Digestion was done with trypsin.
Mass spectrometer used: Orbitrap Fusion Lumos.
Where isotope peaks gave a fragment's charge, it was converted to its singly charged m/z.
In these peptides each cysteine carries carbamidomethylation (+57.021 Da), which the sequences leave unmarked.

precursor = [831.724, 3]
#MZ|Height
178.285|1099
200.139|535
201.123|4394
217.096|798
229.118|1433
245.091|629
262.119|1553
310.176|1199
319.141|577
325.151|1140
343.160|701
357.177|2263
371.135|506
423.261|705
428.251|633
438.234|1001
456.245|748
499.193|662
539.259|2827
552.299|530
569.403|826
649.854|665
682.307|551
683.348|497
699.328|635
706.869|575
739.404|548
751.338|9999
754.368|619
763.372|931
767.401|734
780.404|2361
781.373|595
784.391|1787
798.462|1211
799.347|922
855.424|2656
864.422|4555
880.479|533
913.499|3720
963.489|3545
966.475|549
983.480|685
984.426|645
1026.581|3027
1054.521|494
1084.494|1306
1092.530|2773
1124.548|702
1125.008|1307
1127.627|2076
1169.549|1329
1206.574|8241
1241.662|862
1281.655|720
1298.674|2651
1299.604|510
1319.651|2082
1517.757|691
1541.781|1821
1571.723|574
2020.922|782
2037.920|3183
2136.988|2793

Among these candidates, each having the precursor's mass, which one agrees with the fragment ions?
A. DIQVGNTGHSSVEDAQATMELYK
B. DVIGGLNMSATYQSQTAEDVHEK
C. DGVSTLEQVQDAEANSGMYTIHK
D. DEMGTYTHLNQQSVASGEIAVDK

Option A. Tally of matched b and y ions: 16 for A, 0 for B, 0 for C and 0 for D.

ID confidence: 99%
Ion assignments: 310.176 = y2, 423.261 = y3, 552.299 = y4, 683.348 = y5, 784.391 = y6, 855.424 = y7, 983.480 = y8, 1054.521 = y9, 1169.549 = y10, 699.328 = y12 2+, 1571.723 = y14, 2037.920 = y19, 2136.988 = y20, 229.118 = b2, 357.177 = b3, 456.245 = b4, 438.234 = b4-H2O, 201.123 = a2, 428.251 = a4